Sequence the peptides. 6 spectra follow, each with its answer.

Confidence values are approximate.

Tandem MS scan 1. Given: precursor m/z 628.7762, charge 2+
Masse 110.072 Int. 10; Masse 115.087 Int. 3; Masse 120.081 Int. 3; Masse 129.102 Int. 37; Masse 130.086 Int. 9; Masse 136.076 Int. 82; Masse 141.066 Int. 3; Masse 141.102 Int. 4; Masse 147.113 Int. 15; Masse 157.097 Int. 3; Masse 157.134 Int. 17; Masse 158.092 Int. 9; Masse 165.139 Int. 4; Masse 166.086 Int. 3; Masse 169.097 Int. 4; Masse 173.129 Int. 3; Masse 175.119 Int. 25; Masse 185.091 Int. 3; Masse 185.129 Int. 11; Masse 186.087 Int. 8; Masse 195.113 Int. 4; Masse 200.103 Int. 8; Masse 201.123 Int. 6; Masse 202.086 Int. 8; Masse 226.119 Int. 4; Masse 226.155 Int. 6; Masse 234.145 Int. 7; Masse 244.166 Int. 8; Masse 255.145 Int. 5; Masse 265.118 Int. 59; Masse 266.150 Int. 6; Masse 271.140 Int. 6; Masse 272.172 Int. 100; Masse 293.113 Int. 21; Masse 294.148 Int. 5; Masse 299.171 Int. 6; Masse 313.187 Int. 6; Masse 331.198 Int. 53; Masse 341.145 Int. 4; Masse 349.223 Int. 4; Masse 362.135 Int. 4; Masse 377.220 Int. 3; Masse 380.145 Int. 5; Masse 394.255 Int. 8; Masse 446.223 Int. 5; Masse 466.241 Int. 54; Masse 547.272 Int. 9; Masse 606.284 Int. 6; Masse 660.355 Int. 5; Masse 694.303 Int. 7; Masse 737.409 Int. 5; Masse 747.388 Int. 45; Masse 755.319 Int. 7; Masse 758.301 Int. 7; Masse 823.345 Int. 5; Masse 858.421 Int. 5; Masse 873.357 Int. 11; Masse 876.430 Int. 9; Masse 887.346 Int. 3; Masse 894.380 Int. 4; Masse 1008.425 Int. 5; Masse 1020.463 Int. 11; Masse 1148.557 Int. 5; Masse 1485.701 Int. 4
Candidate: LANAESDDFM[Oxidation]K, probability 85%
What each peak is:
Masse 110.072 Int. 10 (?); Masse 115.087 Int. 3 (?); Masse 120.081 Int. 3 (immonium F); Masse 129.102 Int. 37 (y1-H2O+); Masse 130.086 Int. 9 (y1-NH3+); Masse 136.076 Int. 82 (?); Masse 141.066 Int. 3 (?); Masse 141.102 Int. 4 (?); Masse 147.113 Int. 15 (y1+); Masse 157.097 Int. 3 (?); Masse 157.134 Int. 17 (a2+); Masse 158.092 Int. 9 (?); Masse 165.139 Int. 4 (?); Masse 166.086 Int. 3 (?); Masse 169.097 Int. 4 (?); Masse 173.129 Int. 3 (?); Masse 175.119 Int. 25 (?); Masse 185.091 Int. 3 (?); Masse 185.129 Int. 11 (b2+); Masse 186.087 Int. 8 (?); Masse 195.113 Int. 4 (?); Masse 200.103 Int. 8 (?); Masse 201.123 Int. 6 (?); Masse 202.086 Int. 8 (?); Masse 226.119 Int. 4 (?); Masse 226.155 Int. 6 (?); Masse 234.145 Int. 7 (?); Masse 244.166 Int. 8 (?); Masse 255.145 Int. 5 (?); Masse 265.118 Int. 59 (?); Masse 266.150 Int. 6 (?); Masse 271.140 Int. 6 (?); Masse 272.172 Int. 100 (?); Masse 293.113 Int. 21 (?); Masse 294.148 Int. 5 (y2+); Masse 299.171 Int. 6 (b3+); Masse 313.187 Int. 6 (?); Masse 331.198 Int. 53 (?); Masse 341.145 Int. 4 (?); Masse 349.223 Int. 4 (?); Masse 362.135 Int. 4 (?); Masse 377.220 Int. 3 (y3-CH4SO+); Masse 380.145 Int. 5 (?); Masse 394.255 Int. 8 (?); Masse 446.223 Int. 5 (?); Masse 466.241 Int. 54 (?); Masse 547.272 Int. 9 (?); Masse 606.284 Int. 6 (?); Masse 660.355 Int. 5 (?); Masse 694.303 Int. 7 (y6-CH4SO+); Masse 737.409 Int. 5 (?); Masse 747.388 Int. 45 (?); Masse 755.319 Int. 7 (?); Masse 758.301 Int. 7 (y6+); Masse 823.345 Int. 5 (y7-CH4SO+); Masse 858.421 Int. 5 (?); Masse 873.357 Int. 11 (?); Masse 876.430 Int. 9 (?); Masse 887.346 Int. 3 (y7+); Masse 894.380 Int. 4 (y8-CH4SO+); Masse 1008.425 Int. 5 (y9-CH4SO+); Masse 1020.463 Int. 11 (?); Masse 1148.557 Int. 5 (?); Masse 1485.701 Int. 4 (?)

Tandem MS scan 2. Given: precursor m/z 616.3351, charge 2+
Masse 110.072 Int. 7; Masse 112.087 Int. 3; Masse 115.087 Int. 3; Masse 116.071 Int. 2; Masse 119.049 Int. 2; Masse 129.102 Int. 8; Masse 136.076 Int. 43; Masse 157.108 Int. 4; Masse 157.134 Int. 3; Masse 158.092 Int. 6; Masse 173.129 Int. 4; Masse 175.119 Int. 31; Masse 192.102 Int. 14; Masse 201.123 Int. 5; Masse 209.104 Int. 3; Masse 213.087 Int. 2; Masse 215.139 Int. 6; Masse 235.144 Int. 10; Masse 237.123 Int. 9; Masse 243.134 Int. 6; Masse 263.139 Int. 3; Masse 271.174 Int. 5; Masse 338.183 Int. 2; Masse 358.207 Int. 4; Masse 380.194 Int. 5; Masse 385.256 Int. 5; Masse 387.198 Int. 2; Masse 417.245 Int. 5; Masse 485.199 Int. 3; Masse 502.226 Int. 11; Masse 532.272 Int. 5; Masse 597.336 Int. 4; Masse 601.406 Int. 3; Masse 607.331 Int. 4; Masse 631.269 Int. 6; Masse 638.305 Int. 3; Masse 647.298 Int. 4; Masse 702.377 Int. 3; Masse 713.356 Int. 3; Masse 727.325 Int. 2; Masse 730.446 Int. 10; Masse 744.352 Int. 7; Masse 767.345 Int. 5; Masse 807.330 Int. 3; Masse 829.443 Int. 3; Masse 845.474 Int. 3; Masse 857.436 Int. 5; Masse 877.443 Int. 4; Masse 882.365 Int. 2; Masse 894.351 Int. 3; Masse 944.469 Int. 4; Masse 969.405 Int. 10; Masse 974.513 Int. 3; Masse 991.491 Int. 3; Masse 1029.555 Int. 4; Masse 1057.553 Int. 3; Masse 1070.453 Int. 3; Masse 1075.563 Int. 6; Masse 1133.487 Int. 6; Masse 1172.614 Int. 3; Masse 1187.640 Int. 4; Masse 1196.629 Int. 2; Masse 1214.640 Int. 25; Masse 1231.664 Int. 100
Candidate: RTEDEIISLR, probability 99%
What each peak is:
Masse 110.072 Int. 7 (?); Masse 112.087 Int. 3 (immonium R-NH3); Masse 115.087 Int. 3 (?); Masse 116.071 Int. 2 (?); Masse 119.049 Int. 2 (?); Masse 129.102 Int. 8 (?); Masse 136.076 Int. 43 (?); Masse 157.108 Int. 4 (y1-H2O+); Masse 157.134 Int. 3 (?); Masse 158.092 Int. 6 (y1-NH3+); Masse 173.129 Int. 4 (?); Masse 175.119 Int. 31 (y1+); Masse 192.102 Int. 14 (?); Masse 201.123 Int. 5 (?); Masse 209.104 Int. 3 (?); Masse 213.087 Int. 2 (?); Masse 215.139 Int. 6 (?); Masse 235.144 Int. 10 (?); Masse 237.123 Int. 9 (?); Masse 243.134 Int. 6 (?); Masse 263.139 Int. 3 (?); Masse 271.174 Int. 5 (y2-NH3+); Masse 338.183 Int. 2 (?); Masse 358.207 Int. 4 (y3-NH3+); Masse 380.194 Int. 5 (?); Masse 385.256 Int. 5 (?); Masse 387.198 Int. 2 (b3+); Masse 417.245 Int. 5 (?); Masse 485.199 Int. 3 (b4-NH3+); Masse 502.226 Int. 11 (b4+); Masse 532.272 Int. 5 (?); Masse 597.336 Int. 4 (?); Masse 601.406 Int. 3 (y5+); Masse 607.331 Int. 4 (prec-H2O++); Masse 631.269 Int. 6 (b5+); Masse 638.305 Int. 3 (?); Masse 647.298 Int. 4 (?); Masse 702.377 Int. 3 (?); Masse 713.356 Int. 3 (?); Masse 727.325 Int. 2 (b6-NH3+); Masse 730.446 Int. 10 (y6+); Masse 744.352 Int. 7 (b6+); Masse 767.345 Int. 5 (?); Masse 807.330 Int. 3 (?); Masse 829.443 Int. 3 (a7+); Masse 845.474 Int. 3 (y7+); Masse 857.436 Int. 5 (b7+); Masse 877.443 Int. 4 (?); Masse 882.365 Int. 2 (?); Masse 894.351 Int. 3 (?); Masse 944.469 Int. 4 (b8+); Masse 969.405 Int. 10 (?); Masse 974.513 Int. 3 (y8+); Masse 991.491 Int. 3 (?); Masse 1029.555 Int. 4 (a9+); Masse 1057.553 Int. 3 (b9+); Masse 1070.453 Int. 3 (?); Masse 1075.563 Int. 6 (y9+); Masse 1133.487 Int. 6 (?); Masse 1172.614 Int. 3 (?); Masse 1187.640 Int. 4 (?); Masse 1196.629 Int. 2 (?); Masse 1214.640 Int. 25 (?); Masse 1231.664 Int. 100 (prec+)

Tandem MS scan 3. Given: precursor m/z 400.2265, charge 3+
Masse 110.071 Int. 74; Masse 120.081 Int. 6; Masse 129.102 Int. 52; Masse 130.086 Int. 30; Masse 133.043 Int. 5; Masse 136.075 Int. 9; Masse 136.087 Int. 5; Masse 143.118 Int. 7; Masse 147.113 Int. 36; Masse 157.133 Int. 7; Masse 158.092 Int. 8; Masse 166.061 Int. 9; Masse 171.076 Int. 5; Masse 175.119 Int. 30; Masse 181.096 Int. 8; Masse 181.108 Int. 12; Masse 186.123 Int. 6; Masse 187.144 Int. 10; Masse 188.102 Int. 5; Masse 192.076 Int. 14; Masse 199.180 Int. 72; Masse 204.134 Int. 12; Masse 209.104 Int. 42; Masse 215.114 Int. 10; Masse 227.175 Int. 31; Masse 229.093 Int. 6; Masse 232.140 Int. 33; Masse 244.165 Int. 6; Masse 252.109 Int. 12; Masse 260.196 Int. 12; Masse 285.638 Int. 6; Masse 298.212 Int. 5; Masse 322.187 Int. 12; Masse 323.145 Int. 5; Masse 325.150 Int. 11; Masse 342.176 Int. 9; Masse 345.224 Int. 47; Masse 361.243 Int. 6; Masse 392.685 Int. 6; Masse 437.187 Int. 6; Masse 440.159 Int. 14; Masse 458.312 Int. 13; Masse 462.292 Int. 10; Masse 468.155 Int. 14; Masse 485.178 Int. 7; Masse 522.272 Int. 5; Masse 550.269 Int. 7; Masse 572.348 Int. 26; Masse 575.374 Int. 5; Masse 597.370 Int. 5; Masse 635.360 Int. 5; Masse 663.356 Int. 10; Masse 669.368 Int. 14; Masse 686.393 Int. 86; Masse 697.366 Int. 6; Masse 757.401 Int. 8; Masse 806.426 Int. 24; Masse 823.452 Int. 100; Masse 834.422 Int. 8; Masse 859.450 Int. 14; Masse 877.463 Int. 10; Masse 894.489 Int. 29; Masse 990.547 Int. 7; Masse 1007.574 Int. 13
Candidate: IINTC[Carbamidomethyl]SHLLK, probability 98%
What each peak is:
Masse 110.071 Int. 74 (immonium H); Masse 120.081 Int. 6 (?); Masse 129.102 Int. 52 (y1-H2O+); Masse 130.086 Int. 30 (y1-NH3+); Masse 133.043 Int. 5 (immonium C(cam)); Masse 136.075 Int. 9 (?); Masse 136.087 Int. 5 (?); Masse 143.118 Int. 7 (?); Masse 147.113 Int. 36 (y1+); Masse 157.133 Int. 7 (?); Masse 158.092 Int. 8 (?); Masse 166.061 Int. 9 (?); Masse 171.076 Int. 5 (?); Masse 175.119 Int. 30 (?); Masse 181.096 Int. 8 (?); Masse 181.108 Int. 12 (?); Masse 186.123 Int. 6 (?); Masse 187.144 Int. 10 (y3++); Masse 188.102 Int. 5 (?); Masse 192.076 Int. 14 (?); Masse 199.180 Int. 72 (a2+); Masse 204.134 Int. 12 (?); Masse 209.104 Int. 42 (?); Masse 215.114 Int. 10 (?); Masse 227.175 Int. 31 (b2+); Masse 229.093 Int. 6 (?); Masse 232.140 Int. 33 (?); Masse 244.165 Int. 6 (?); Masse 252.109 Int. 12 (?); Masse 260.196 Int. 12 (y2+); Masse 285.638 Int. 6 (?); Masse 298.212 Int. 5 (?); Masse 322.187 Int. 12 (?); Masse 323.145 Int. 5 (?); Masse 325.150 Int. 11 (?); Masse 342.176 Int. 9 (?); Masse 345.224 Int. 47 (?); Masse 361.243 Int. 6 (?); Masse 392.685 Int. 6 (?); Masse 437.187 Int. 6 (?); Masse 440.159 Int. 14 (?); Masse 458.312 Int. 13 (?); Masse 462.292 Int. 10 (?); Masse 468.155 Int. 14 (?); Masse 485.178 Int. 7 (?); Masse 522.272 Int. 5 (?); Masse 550.269 Int. 7 (?); Masse 572.348 Int. 26 (?); Masse 575.374 Int. 5 (?); Masse 597.370 Int. 5 (y5+); Masse 635.360 Int. 5 (?); Masse 663.356 Int. 10 (?); Masse 669.368 Int. 14 (?); Masse 686.393 Int. 86 (?); Masse 697.366 Int. 6 (?); Masse 757.401 Int. 8 (y6+); Masse 806.426 Int. 24 (?); Masse 823.452 Int. 100 (?); Masse 834.422 Int. 8 (?); Masse 859.450 Int. 14 (?); Masse 877.463 Int. 10 (?); Masse 894.489 Int. 29 (?); Masse 990.547 Int. 7 (?); Masse 1007.574 Int. 13 (?)

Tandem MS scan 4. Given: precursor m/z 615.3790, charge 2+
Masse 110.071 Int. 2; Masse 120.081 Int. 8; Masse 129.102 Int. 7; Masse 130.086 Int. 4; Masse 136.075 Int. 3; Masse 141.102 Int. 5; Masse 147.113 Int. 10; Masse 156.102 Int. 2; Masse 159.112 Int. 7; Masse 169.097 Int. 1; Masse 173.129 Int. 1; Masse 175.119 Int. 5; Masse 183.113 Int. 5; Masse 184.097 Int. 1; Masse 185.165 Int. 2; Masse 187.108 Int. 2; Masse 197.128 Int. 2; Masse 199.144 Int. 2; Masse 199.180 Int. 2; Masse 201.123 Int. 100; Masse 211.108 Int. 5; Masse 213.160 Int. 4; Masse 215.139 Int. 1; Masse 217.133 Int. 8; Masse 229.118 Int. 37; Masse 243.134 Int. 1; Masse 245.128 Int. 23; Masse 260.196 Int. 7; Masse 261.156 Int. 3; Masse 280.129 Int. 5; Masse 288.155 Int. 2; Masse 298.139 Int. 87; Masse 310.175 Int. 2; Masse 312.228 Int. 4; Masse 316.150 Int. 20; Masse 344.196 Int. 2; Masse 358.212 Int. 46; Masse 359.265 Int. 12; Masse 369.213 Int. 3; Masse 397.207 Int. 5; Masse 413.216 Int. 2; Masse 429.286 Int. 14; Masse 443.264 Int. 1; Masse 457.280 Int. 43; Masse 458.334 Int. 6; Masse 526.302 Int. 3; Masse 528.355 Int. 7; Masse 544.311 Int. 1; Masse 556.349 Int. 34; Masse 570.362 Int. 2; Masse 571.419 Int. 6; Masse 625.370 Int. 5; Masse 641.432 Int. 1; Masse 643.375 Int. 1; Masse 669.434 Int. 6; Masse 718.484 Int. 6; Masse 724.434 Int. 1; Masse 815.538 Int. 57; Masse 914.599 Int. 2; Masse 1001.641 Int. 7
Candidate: DLSVPFLVVIK, probability 99%
What each peak is:
Masse 110.071 Int. 2 (?); Masse 120.081 Int. 8 (immonium F); Masse 129.102 Int. 7 (y1-H2O+); Masse 130.086 Int. 4 (y1-NH3+); Masse 136.075 Int. 3 (?); Masse 141.102 Int. 5 (?); Masse 147.113 Int. 10 (y1+); Masse 156.102 Int. 2 (?); Masse 159.112 Int. 7 (internal-SV-CO); Masse 169.097 Int. 1 (internal-SV-H2O); Masse 173.129 Int. 1 (?); Masse 175.119 Int. 5 (?); Masse 183.113 Int. 5 (?); Masse 184.097 Int. 1 (?); Masse 185.165 Int. 2 (internal-LV-CO); Masse 187.108 Int. 2 (internal-SV); Masse 197.128 Int. 2 (internal-VP); Masse 199.144 Int. 2 (internal-VV); Masse 199.180 Int. 2 (?); Masse 201.123 Int. 100 (a2+); Masse 211.108 Int. 5 (b2-H2O+); Masse 213.160 Int. 4 (internal-LV); Masse 215.139 Int. 1 (?); Masse 217.133 Int. 8 (internal-PF-CO); Masse 229.118 Int. 37 (b2+); Masse 243.134 Int. 1 (?); Masse 245.128 Int. 23 (internal-PF); Masse 260.196 Int. 7 (y2+); Masse 261.156 Int. 3 (?); Masse 280.129 Int. 5 (?); Masse 288.155 Int. 2 (a3+); Masse 298.139 Int. 87 (b3-H2O+); Masse 310.175 Int. 2 (?); Masse 312.228 Int. 4 (internal-LVV); Masse 316.150 Int. 20 (b3+); Masse 344.196 Int. 2 (internal-VPF); Masse 358.212 Int. 46 (internal-PFL); Masse 359.265 Int. 12 (y3+); Masse 369.213 Int. 3 (?); Masse 397.207 Int. 5 (b4-H2O+); Masse 413.216 Int. 2 (?); Masse 429.286 Int. 14 (?); Masse 443.264 Int. 1 (?); Masse 457.280 Int. 43 (internal-VPFL); Masse 458.334 Int. 6 (y4+); Masse 526.302 Int. 3 (?); Masse 528.355 Int. 7 (?); Masse 544.311 Int. 1 (?); Masse 556.349 Int. 34 (internal-PFLVV); Masse 570.362 Int. 2 (?); Masse 571.419 Int. 6 (y5+); Masse 625.370 Int. 5 (?); Masse 641.432 Int. 1 (?); Masse 643.375 Int. 1 (?); Masse 669.434 Int. 6 (internal-PFLVVI); Masse 718.484 Int. 6 (y6+); Masse 724.434 Int. 1 (?); Masse 815.538 Int. 57 (y7+); Masse 914.599 Int. 2 (y8+); Masse 1001.641 Int. 7 (y9+)

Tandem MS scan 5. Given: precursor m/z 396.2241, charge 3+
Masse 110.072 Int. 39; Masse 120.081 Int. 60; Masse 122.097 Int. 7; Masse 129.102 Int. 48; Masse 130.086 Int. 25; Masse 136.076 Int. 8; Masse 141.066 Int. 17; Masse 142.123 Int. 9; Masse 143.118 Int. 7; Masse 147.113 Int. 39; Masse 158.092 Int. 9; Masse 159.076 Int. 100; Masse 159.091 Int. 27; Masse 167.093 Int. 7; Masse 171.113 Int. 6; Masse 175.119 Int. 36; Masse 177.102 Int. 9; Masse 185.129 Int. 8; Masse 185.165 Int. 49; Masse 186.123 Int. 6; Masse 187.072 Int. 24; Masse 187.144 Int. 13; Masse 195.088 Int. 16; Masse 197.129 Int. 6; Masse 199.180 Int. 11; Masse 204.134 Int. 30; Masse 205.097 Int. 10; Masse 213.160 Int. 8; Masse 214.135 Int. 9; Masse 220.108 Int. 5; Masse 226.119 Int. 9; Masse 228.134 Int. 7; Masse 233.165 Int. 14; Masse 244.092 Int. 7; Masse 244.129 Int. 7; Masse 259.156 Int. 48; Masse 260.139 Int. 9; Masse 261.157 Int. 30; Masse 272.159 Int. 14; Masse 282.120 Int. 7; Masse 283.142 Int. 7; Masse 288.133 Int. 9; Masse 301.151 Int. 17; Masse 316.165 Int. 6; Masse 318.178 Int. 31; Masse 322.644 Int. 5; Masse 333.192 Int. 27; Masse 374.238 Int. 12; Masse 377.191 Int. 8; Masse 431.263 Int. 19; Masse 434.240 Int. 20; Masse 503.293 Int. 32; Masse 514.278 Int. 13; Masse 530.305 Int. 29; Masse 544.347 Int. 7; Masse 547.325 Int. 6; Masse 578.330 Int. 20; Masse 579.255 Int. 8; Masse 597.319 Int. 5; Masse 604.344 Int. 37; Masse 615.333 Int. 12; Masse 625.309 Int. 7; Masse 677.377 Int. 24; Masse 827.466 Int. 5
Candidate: LGHSFTLLNGK, probability 99%
What each peak is:
Masse 110.072 Int. 39 (immonium H); Masse 120.081 Int. 60 (immonium F); Masse 122.097 Int. 7 (?); Masse 129.102 Int. 48 (y1-H2O+); Masse 130.086 Int. 25 (y1-NH3+); Masse 136.076 Int. 8 (?); Masse 141.066 Int. 17 (?); Masse 142.123 Int. 9 (?); Masse 143.118 Int. 7 (a2+); Masse 147.113 Int. 39 (y1+); Masse 158.092 Int. 9 (?); Masse 159.076 Int. 100 (?); Masse 159.091 Int. 27 (?); Masse 167.093 Int. 7 (?); Masse 171.113 Int. 6 (b2+); Masse 175.119 Int. 36 (?); Masse 177.102 Int. 9 (?); Masse 185.129 Int. 8 (?); Masse 185.165 Int. 49 (?); Masse 186.123 Int. 6 (y2-H2O+); Masse 187.072 Int. 24 (?); Masse 187.144 Int. 13 (?); Masse 195.088 Int. 16 (?); Masse 197.129 Int. 6 (?); Masse 199.180 Int. 11 (?); Masse 204.134 Int. 30 (y2+); Masse 205.097 Int. 10 (?); Masse 213.160 Int. 8 (?); Masse 214.135 Int. 9 (?); Masse 220.108 Int. 5 (?); Masse 226.119 Int. 9 (?); Masse 228.134 Int. 7 (?); Masse 233.165 Int. 14 (?); Masse 244.092 Int. 7 (?); Masse 244.129 Int. 7 (?); Masse 259.156 Int. 48 (?); Masse 260.139 Int. 9 (?); Masse 261.157 Int. 30 (?); Masse 272.159 Int. 14 (?); Masse 282.120 Int. 7 (internal-GHS); Masse 283.142 Int. 7 (?); Masse 288.133 Int. 9 (?); Masse 301.151 Int. 17 (y3-NH3+); Masse 316.165 Int. 6 (?); Masse 318.178 Int. 31 (y3+); Masse 322.644 Int. 5 (?); Masse 333.192 Int. 27 (?); Masse 374.238 Int. 12 (?); Masse 377.191 Int. 8 (b4-H2O+); Masse 431.263 Int. 19 (y4+); Masse 434.240 Int. 20 (?); Masse 503.293 Int. 32 (?); Masse 514.278 Int. 13 (?); Masse 530.305 Int. 29 (?); Masse 544.347 Int. 7 (y5+); Masse 547.325 Int. 6 (?); Masse 578.330 Int. 20 (?); Masse 579.255 Int. 8 (?); Masse 597.319 Int. 5 (?); Masse 604.344 Int. 37 (?); Masse 615.333 Int. 12 (?); Masse 625.309 Int. 7 (b6-H2O+); Masse 677.377 Int. 24 (?); Masse 827.466 Int. 5 (?)

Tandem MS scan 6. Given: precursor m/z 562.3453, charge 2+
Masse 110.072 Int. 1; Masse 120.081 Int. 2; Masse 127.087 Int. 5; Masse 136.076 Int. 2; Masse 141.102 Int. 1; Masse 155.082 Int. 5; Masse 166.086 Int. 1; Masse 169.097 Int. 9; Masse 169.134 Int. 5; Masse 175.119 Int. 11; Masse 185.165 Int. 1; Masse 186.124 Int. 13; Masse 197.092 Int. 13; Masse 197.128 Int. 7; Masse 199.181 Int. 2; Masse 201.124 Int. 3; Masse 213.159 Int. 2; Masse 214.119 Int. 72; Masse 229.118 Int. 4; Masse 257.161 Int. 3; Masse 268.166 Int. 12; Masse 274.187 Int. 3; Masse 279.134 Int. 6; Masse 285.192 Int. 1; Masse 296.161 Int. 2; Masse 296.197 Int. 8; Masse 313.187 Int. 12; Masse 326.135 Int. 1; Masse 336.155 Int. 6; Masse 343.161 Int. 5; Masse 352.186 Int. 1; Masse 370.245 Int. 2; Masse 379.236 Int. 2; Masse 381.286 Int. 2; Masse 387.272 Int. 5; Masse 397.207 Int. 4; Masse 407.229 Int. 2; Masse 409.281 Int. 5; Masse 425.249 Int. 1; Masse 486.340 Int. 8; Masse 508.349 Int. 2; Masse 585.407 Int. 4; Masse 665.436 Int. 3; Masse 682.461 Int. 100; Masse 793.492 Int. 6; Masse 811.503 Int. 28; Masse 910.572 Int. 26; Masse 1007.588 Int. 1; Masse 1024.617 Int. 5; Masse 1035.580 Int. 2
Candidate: VNVEPVVIVR, probability 99%
What each peak is:
Masse 110.072 Int. 1 (?); Masse 120.081 Int. 2 (?); Masse 127.087 Int. 5 (?); Masse 136.076 Int. 2 (?); Masse 141.102 Int. 1 (?); Masse 155.082 Int. 5 (?); Masse 166.086 Int. 1 (?); Masse 169.097 Int. 9 (?); Masse 169.134 Int. 5 (internal-PV-CO); Masse 175.119 Int. 11 (y1+); Masse 185.165 Int. 1 (internal-VI-CO); Masse 186.124 Int. 13 (a2+); Masse 197.092 Int. 13 (b2-NH3+); Masse 197.128 Int. 7 (internal-PV); Masse 199.181 Int. 2 (?); Masse 201.124 Int. 3 (internal-VE-CO); Masse 213.159 Int. 2 (internal-VI); Masse 214.119 Int. 72 (b2+); Masse 229.118 Int. 4 (internal-VE); Masse 257.161 Int. 3 (y2-NH3+); Masse 268.166 Int. 12 (?); Masse 274.187 Int. 3 (y2+); Masse 279.134 Int. 6 (?); Masse 285.192 Int. 1 (a3+); Masse 296.161 Int. 2 (b3-NH3+); Masse 296.197 Int. 8 (internal-PVV); Masse 313.187 Int. 12 (b3+); Masse 326.135 Int. 1 (?); Masse 336.155 Int. 6 (?); Masse 343.161 Int. 5 (internal-NVE); Masse 352.186 Int. 1 (?); Masse 370.245 Int. 2 (y3-NH3+); Masse 379.236 Int. 2 (?); Masse 381.286 Int. 2 (?); Masse 387.272 Int. 5 (y3+); Masse 397.207 Int. 4 (?); Masse 407.229 Int. 2 (?); Masse 409.281 Int. 5 (internal-PVVI); Masse 425.249 Int. 1 (?); Masse 486.340 Int. 8 (y4+); Masse 508.349 Int. 2 (internal-PVVIV); Masse 585.407 Int. 4 (y5+); Masse 665.436 Int. 3 (y6-NH3+); Masse 682.461 Int. 100 (y6+); Masse 793.492 Int. 6 (y7-H2O+); Masse 811.503 Int. 28 (y7+); Masse 910.572 Int. 26 (y8+); Masse 1007.588 Int. 1 (y9-NH3+); Masse 1024.617 Int. 5 (y9+); Masse 1035.580 Int. 2 (?)

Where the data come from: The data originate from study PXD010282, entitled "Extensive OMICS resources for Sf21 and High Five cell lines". Species listed for the study: Spodoptera frugiperda and Trichoplusia ni. Proteolysis was carried out with trypsin. The software merged each recognised isotope cluster into one peak at charge 1.